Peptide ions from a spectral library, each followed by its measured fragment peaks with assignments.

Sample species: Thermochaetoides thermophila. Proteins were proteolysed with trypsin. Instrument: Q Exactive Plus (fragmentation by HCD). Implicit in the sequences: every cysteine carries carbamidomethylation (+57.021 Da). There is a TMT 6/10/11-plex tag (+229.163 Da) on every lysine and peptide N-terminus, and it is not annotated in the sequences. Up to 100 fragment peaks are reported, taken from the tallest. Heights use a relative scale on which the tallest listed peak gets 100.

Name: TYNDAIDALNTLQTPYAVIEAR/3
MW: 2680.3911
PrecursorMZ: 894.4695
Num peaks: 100
110.071 3
120.080 5
136.075 5 imm Y
173.463 8
173.473 4
175.118 10 y1
198.087 6 int NT-H2O
213.087 4
216.097 11 int NT
228.134 5 int LN
229.117 10 int ID
230.112 4 int QT
230.169 14 intact tag
233.127 3
242.149 3 int LQ
246.155 17 y2
248.180 6
284.159 3
300.155 8 int DAI
311.171 6 int LNT-H2O
312.154 3
329.180 4 int LNT
331.216 3 b1
332.159 6 int PYA
343.196 3 int TLQ
362.178 9
375.198 6 y3
376.275 12
397.696 18
431.231 6 int PYAV
454.239 17
459.755 6 y8^2+
463.306 3
488.282 11 y4
491.303 3
494.280 4 b2
511.752 13
516.761 7
547.270 11
552.280 6
579.349 10
587.350 9 y5
587.801 6
592.349 4
608.323 7 b3
658.387 12 y6
689.341 4
691.419 5
702.351 19
711.358 11
721.446 3
723.349 43 b4
736.882 7
741.398 3
744.900 3
745.396 6
762.456 4
768.411 3
793.386 4
794.387 72 b5
812.436 5
821.449 8 y7
823.433 9
833.496 3
852.501 3
858.953 4
873.496 3
879.471 4 a6
880.168 5
901.472 4 y8-NH3
907.471 32 b6
910.467 7
918.503 100 y8
975.520 12
978.544 5
1011.420 4
1019.550 49 y9
1022.497 54 b7
1024.521 3
1045.629 3
1093.534 67 b8
1103.561 4
1110.496 4
1112.574 3
1129.597 15 y10-H2O
1130.588 16 y10-NH3
1147.608 53 y10
1174.593 4
1206.618 28 b9
1242.696 4
1243.683 3
1260.692 20 y11
1262.682 3
1273.659 3
1320.660 11 b10
1361.736 9 y12
1403.700 4 b11-H2O
1421.708 5 b11
1457.769 4 y13-H2O
1475.782 8 y13
Match probability: 0.99

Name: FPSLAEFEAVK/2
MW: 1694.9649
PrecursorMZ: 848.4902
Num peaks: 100
110.071 3
120.081 9 imm F
136.075 9
146.637 3
159.091 10
169.133 3
173.149 8
173.468 13
176.159 5
185.091 4 int PS
186.152 3
188.159 3
217.081 3
229.166 3
230.170 94 intact tag
248.180 9
280.164 5 int PSL-H2O
298.175 7 int PSL
348.240 3
349.243 49 a1
369.213 4 int PSLA
375.271 3
376.233 3
376.275 63 y1
377.237 100 b1
437.750 3
473.327 7
474.289 3 b2
475.343 18 y2
483.277 4
489.358 15
498.254 5 int PSLAE
532.810 12
533.311 13
546.380 30 y3
561.323 10 b3
570.381 6
581.839 3
602.443 6
603.369 3
617.367 9
637.878 11
638.379 13
645.324 3 int PSLAEF
646.413 11 a4
660.372 5 y10^2+
668.371 10
673.479 5
674.407 16 b4
675.422 22 y4
687.413 12
687.914 17
701.410 17
743.955 4
744.453 7
745.444 15 b5
767.442 3
774.365 5
780.455 5
794.452 5
794.949 5
822.492 30 y5
838.476 3
839.486 9 precursor-H2O^2+
845.401 8
846.490 4 a6
866.988 3
867.485 4
874.487 25 b6
901.999 3
916.471 3
933.522 3 y6-H2O
944.465 5
951.532 23 y6
965.542 3
993.557 4 a7
1021.556 11 b7
1022.569 30 y7
1040.573 5
1064.612 3
1135.658 7 y8
1150.595 21 b8
1162.601 4
1164.613 3
1165.619 4
1221.632 20 b9
1222.653 13
1223.690 5
1233.715 4
1236.687 7
1301.727 5 y10-H2O
1318.746 5
1319.739 97 y10
1321.712 9
1338.716 3
1466.809 11
1537.839 6
1538.843 25
1540.851 21
1541.852 29
Match probability: 0.99

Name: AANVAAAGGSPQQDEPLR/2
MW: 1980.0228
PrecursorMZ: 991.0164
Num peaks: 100
110.112 18
110.117 11
110.168 18
110.173 11
155.185 4
173.465 35
173.474 6
175.118 25 y1
230.169 49 intact tag
248.179 3
273.211 25 a1
285.154 5 int ANV
301.206 51 b1
344.247 13 a2
368.227 22 y3-NH3
372.243 40 b2
376.274 3
385.254 55 y3
389.270 4
397.779 3
399.735 3
458.290 9 a3
466.264 8
469.202 7 int PQQD
485.283 5
486.285 92 b3
496.288 12 y4-H2O
505.315 6
514.297 100 y4
557.359 39 a4
570.252 3
585.354 83 b4
598.243 8 int PQQDE
611.309 3 y5-H2O
628.395 7 a5
629.321 7 y5
634.357 4
655.389 5
656.391 77 b5
699.432 4 a6
726.423 3
727.428 67 b6
735.409 4
757.385 6 y6
762.414 5
762.745 5
770.468 3 a7
786.427 8
786.764 5
798.466 49 b7
822.439 5
836.105 4
844.986 5
847.793 3
855.490 17 b8
885.440 4 y7
912.503 20 b9
913.522 4
941.565 3
965.467 7 y8-NH3
969.008 5
969.489 4
970.003 5
971.546 13 a10
973.502 4
976.005 8
981.532 7 b10-H2O
982.008 22 precursor-H2O^2+
982.501 98 y8
999.539 53 b10
1022.074 3
1069.528 11 y9
1073.564 3
1086.097 3
1091.570 9
1126.544 20 y10
1178.634 5
1183.565 60 y11
1224.646 6 b12
1254.603 60 y12
1325.637 59 y13
1335.643 3
1352.715 4 b13
1353.697 4
1396.677 86 y14
1406.676 5
1407.660 5
1450.726 3
1467.737 29 b14
1495.748 17 y15
1505.745 3
1569.792 4
1596.783 14 b15
1597.762 11
1609.787 18 y16
1680.825 14 y17
1751.857 7
1823.904 9
1826.888 11
1931.566 6
Match probability: 0.99

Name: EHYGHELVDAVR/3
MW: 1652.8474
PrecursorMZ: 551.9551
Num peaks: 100
102.055 3 imm E
110.071 63 imm H
136.075 25 imm Y
141.102 3
143.117 3
158.092 6 y1-NH3
167.092 17 int GH-CO
169.097 3
173.465 14
175.118 32 y1
195.087 8 int GH
215.138 3
230.169 18 intact tag
234.641 5
239.114 4 int HE-CO
248.180 20
248.639 6 b2^2+
249.097 4 int HE-H2O
267.108 8 int HE
274.186 3 y2
321.211 3
324.129 7 int GHE
330.155 3
331.216 5 a1
345.223 41 y3
358.681 8 b4^2+
359.212 20 b1
376.274 10
385.206 3 int VDAV
399.223 2 int LVDA
404.207 5
412.712 4
413.212 100
427.210 42 b5^2+
443.223 3 y4-NH3
451.744 3
460.250 27 y4
468.276 10 a2
469.756 20 y8^2+
473.327 9
477.734 27
480.747 6
490.318 3
491.226 3
491.731 83 b6^2+
493.756 3
496.270 47 b2
498.267 5 y9^2+
525.270 4
529.794 6
534.277 9
545.951 12 precursor-H2O^3+
546.286 18 precursor-H2O^3+ 13C
546.944 3
548.275 26 b7^2+
548.323 4
548.578 3
548.820 10
559.320 50 y5
579.798 5 y10^2+
584.364 3
597.807 4 b8^2+
612.876 4
631.339 13 a3
641.416 4
646.314 4 b9-H2O^2+
648.326 5 y11^2+
648.828 5 y11^2+ 13C
655.320 28 b9^2+
657.347 3
658.335 3
659.333 33 b3
672.403 90 y6
676.361 4
688.362 4 a4
689.845 3
690.836 7 b10^2+
715.353 4
716.279 3
716.355 79 b4
731.457 3
732.370 4
740.367 3 b11^2+
748.880 3
749.375 5
750.403 5
750.902 14
753.443 6
783.434 14 y7-H2O
801.356 3
801.445 88 y7
803.406 4
824.439 6
825.425 7
853.415 6 b5
938.502 13 y8
946.540 3
949.546 3
995.524 13 y9
1158.587 4 y10
Match probability: 0.99